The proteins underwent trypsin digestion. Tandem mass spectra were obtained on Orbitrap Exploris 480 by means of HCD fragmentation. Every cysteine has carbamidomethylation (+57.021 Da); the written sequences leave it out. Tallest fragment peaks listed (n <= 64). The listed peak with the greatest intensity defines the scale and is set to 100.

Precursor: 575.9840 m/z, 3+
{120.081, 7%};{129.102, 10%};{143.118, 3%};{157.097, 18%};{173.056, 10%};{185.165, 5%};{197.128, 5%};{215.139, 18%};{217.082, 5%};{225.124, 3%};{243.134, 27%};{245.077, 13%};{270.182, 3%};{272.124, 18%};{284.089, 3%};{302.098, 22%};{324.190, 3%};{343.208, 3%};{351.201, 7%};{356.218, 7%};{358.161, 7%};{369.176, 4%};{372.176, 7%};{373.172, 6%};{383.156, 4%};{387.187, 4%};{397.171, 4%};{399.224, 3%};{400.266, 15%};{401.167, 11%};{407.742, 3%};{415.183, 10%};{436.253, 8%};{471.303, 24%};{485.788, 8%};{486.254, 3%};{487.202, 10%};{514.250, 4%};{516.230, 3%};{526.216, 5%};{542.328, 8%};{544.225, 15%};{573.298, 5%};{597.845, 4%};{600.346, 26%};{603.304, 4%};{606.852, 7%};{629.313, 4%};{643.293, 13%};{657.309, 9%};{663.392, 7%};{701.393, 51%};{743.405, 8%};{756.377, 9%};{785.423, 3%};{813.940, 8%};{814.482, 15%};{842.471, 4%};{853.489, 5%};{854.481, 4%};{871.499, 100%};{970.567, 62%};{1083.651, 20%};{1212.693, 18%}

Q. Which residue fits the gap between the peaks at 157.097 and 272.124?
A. The interval measures 115.027 and matches aspartate (D), residue mass 115.027.

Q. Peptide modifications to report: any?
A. No, there is none to report.

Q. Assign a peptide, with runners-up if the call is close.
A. VGDEIEIVGLTEAPRK (confidence 0.99)

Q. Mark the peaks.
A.
* 871.499 = y8
* 970.567 = y9
* 701.393 = y6
* 243.134 = int. EI
* 600.346 = y5
* 471.303 = y4
* 302.098 = int. GDE
* 1083.651 = y10
* 272.124 = b3
* 1212.693 = y11
* 215.139 = int. LT
* 157.097 = b2
* 814.482 = y7
* 400.266 = y3
* 643.293 = b6
* 245.077 = int. DE
* 401.167 = b4
* 415.183 = int. GDEI
* 129.102 = a2
* 173.056 = int. GD
* 487.202 = int. DEIE
* 756.377 = b7
* 485.788 = y9^2+
* 436.253 = y8^2+
* 813.940 = y15^2+
* 542.328 = y10^2+
* 663.392 = y12^2+
* 358.161 = int. DEI
* 356.218 = int. IEI
* 606.852 = y11^2+
* 372.176 = int. EIE
* 351.201 = y6^2+
* 373.172 = a4
* 853.489 = y8-H2O
* 197.128 = int. LT-H2O
* 217.082 = int. DE-CO
* 383.156 = b4-H2O
* 514.250 = b5
* 597.845 = y11-H2O^2+
* 399.224 = int. EIVG
* 225.124 = int. EI-H2O
* 486.254 = a5
* 785.423 = y14^2+
* 270.182 = int. IVG
* 284.089 = int. GDE-H2O
* 407.742 = y7^2+

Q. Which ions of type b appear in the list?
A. b2, b3, b4, b5, b6 and b7.

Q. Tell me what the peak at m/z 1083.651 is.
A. Assignment for m/z 1083.651: y10, i.e. the last 10 residues (IVGLTEAPRK), charge 1+.

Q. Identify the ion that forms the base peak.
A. Ion: y8. m/z: 871.499. Corresponds to the last 8 residues (GLTEAPRK), charge 1+.